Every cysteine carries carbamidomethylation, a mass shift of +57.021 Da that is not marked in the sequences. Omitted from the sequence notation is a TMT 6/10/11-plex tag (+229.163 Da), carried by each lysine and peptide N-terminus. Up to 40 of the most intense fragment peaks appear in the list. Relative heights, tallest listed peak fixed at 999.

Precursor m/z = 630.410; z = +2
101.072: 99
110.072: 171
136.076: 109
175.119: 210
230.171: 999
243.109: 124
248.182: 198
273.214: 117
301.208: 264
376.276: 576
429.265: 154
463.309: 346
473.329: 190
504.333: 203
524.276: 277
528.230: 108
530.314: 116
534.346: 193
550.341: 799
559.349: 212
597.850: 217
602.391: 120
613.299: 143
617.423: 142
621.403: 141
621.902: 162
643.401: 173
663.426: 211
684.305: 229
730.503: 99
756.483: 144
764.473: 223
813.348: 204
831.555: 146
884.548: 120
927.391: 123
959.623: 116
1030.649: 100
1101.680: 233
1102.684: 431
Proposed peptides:
1) AQTLIQK | confident
Modified residues: only the fixed ones; Molecular formula: C51[13C]8H104N12[15N]2O15; Intensity explained: 42%; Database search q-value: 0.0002; Neutral mass: 1258.805 Da; Order not fixed by the main ion series: none
Peak assignments:
101.072: 99 <imm(Q)>
110.072: 171 <none>
136.076: 109 <none>
175.119: 210 <none>
230.171: 999 <whole tag>
243.109: 124 <none>
248.182: 198 <none>
273.214: 117 <a1>
301.208: 264 <b1>
376.276: 576 <y1>
429.265: 154 <b2>
463.309: 346 <none>
473.329: 190 <none>
504.333: 203 <y2>
524.276: 277 <none>
528.230: 108 <none>
530.314: 116 <b3>
534.346: 193 <none>
550.341: 799 <none>
559.349: 212 <none>
597.850: 217 <none>
602.391: 120 <none>
613.299: 143 <none>
617.423: 142 <y3>
621.403: 141 <precursor-H2O 2+>
621.902: 162 <precursor-NH3 2+>
643.401: 173 <b4>
663.426: 211 <none>
684.305: 229 <none>
730.503: 99 <y4>
756.483: 144 <b5>
764.473: 223 <none>
813.348: 204 <none>
831.555: 146 <y5>
884.548: 120 <b6>
927.391: 123 <none>
959.623: 116 <y6>
1030.649: 100 <none>
1101.680: 233 <none>
1102.684: 431 <none>
Probably mixed in: YMCENQATISSK, 3+, precursor 630.66. Ions: y2 463.309, b2 524.276, y3 550.341, y4 663.426, b3 684.305, y5 764.473, b4 813.348, b5 927.391

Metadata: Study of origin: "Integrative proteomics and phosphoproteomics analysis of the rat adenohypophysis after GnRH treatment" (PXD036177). Origin (species): Rattus norvegicus. Recorded for this sample: material: adenohypophysis; multiplexed conditions: negative control and GnRH (gonadorelin) treated. The digest was prepared with trypsin. Fragmentation was carried out by HCD, with Q Exactive HF as the instrument.